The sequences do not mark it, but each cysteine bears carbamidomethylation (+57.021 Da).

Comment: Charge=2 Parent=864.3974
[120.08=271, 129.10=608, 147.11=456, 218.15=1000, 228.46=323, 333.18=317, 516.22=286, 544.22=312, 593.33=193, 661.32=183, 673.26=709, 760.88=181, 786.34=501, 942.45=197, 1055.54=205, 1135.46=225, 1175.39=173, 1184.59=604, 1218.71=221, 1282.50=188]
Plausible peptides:
1) SGDFHEIYADFIDAK - 99%
Modified residues: none
Mass error: -2.1 ppm
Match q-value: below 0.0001
From protein: Glutamate synthase (NADPH) small chain GltD (gltD, A0A0H3CCY2)
Residues: 25-39
Observed mass: 1726.780 Da
Order not fixed by the main ion series: S1-F4, Y8-D10, F11-I12
Annotation:
120.08  imm(F)
129.10  y1-H2O
147.11  y1
218.15  y2
333.18  y3
516.22  a5
544.22  b5
593.33  y5
661.32  y11++
673.26  b6
786.34  b7
942.45  y8
1055.54  y9
1135.46  b10
1184.59  y10

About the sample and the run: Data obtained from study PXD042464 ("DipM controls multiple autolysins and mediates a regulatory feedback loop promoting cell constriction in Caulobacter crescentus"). Organism of origin: Caulobacter vibrioides. Sample conditions: strain: NA1000 derivative; material: cells; extract: anti-FLAG co-immunoprecipitation after formaldehyde crosslinking. Enzymatic digestion was performed using trypsin. For these measurements the instrument was Q Exactive Plus and fragmentation was done by HCD.